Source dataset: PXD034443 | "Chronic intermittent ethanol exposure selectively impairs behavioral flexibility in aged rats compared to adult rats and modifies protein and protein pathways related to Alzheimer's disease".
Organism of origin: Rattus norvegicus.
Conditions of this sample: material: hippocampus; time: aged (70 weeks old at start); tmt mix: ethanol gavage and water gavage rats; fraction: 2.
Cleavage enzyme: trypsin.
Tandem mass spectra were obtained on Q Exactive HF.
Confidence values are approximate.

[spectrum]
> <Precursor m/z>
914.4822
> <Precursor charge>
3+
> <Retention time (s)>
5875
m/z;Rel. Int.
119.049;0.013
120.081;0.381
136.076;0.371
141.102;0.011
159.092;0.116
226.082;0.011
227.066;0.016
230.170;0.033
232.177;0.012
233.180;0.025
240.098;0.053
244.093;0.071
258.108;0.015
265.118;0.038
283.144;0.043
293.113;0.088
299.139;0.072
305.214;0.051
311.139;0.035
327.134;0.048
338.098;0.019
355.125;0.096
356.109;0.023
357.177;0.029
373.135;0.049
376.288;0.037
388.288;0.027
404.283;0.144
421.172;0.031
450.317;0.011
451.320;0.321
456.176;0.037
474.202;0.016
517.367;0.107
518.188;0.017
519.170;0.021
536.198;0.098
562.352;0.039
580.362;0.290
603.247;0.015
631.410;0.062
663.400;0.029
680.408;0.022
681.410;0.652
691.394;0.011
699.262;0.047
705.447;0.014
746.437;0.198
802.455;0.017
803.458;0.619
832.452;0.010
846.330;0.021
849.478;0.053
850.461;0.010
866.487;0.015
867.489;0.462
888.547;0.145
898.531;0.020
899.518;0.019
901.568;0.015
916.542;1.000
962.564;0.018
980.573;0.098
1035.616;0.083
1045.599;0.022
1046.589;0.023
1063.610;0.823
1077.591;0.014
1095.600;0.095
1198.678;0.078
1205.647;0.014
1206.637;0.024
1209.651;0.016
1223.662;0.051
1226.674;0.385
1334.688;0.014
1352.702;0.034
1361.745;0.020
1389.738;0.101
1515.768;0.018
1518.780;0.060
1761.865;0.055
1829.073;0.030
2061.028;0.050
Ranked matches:
  (tmtpro)-VINDGLFYYEQDLWTEK(tmtpro) [high]
PTMs: a TMTpro tag on the N-terminus and a TMTpro tag on K17
Precursor error: +0.1 ppm
Intensity explained: 95%
Bond coverage: 16 of 16
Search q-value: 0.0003
Precursor neutral mass: 2740.425 Da
Order taken from the database: none
Fragment ions:
451.32	y1
580.36	y2
681.41	y3
867.49	y4
980.57	y5
1095.60	y6
1223.66	y7
1352.70	y8
1515.77	y9
404.28	b1
517.37	b2
631.41	b3
746.44	b4
803.46	b5
916.54	b6
1063.61	b7
1226.67	b8
1389.74	b9
1518.78	b10
1761.87	b12
2061.03	b14
562.35	y2-H2O
663.40	y3-H2O
849.48	y4-H2O
850.46	y4-NH3
962.56	y5-H2O
1077.59	y6-H2O
1205.65	y7-H2O
1206.64	y7-NH3
1334.69	y8-H2O
898.53	b6-H2O
899.52	b6-NH3
1045.60	b7-H2O
1046.59	b7-NH3
1209.65	b8-NH3
376.29	a1
888.55	a6
1035.62	a7
1198.68	a8
1361.75	a9
240.10	internal-EQ-H2O
244.09	internal-QD
258.11	internal-EQ
265.12	internal-YE-CO
283.14	internal-FY-CO
293.11	internal-YE
299.14	internal-YY-CO
311.14	internal-FY
327.13	internal-YY
355.13	internal-EQD-H2O
357.18	internal-QDL
373.14	internal-EQD
421.17	internal-YEQ
456.18	internal-YYE
474.20	internal-FYY
536.20	internal-YEQD
603.25	internal-FYYE
120.08	Imm-F
136.08	Imm-Y
159.09	Imm-W
305.21	intact tag